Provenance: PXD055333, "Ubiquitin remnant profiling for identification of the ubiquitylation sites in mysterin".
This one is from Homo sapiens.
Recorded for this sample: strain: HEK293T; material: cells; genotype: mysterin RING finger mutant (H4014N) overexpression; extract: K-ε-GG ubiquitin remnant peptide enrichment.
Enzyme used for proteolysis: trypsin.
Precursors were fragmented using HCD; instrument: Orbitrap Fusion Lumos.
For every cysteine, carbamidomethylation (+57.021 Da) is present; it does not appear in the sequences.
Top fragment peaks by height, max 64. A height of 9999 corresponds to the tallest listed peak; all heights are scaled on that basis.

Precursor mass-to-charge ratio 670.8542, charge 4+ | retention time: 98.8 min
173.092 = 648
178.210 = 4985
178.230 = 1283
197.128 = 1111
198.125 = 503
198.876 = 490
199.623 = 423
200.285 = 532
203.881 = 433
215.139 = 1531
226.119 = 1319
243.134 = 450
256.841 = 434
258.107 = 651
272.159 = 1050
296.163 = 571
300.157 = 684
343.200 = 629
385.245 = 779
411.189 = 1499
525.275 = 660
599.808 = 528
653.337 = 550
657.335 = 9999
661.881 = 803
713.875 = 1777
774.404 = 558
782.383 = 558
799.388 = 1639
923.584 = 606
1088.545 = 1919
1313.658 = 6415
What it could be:
1. EIADLGEALATAVIPQWQK[GG]DELR (prob. 0.90)
Matched intensity: 72%; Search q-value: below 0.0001; Source protein: Alanine--tRNA ligase, cytoplasmic (AARS1, P49588); Measured neutral mass: 2679.388 Da; Order taken from the database: E1-I2, A3-A8, L9-V13, P15-Q16, W17-Q18, K19-R23
Peak annotations: int AT 173.092, int PQ-CO 198.125, a2 215.139, int PQ 226.119, b2 243.134, int GEA 258.107, int TAV 272.159, b3-H2O 296.163, int IAD 300.157, int ATAV 343.200, int TAVI 385.245, b4-H2O 411.189, y8-H2O^2+ 599.808, y9^2+ 657.335, y10^2+ 713.875, y5 774.404, b8 799.388, y7 1088.545, y9 1313.658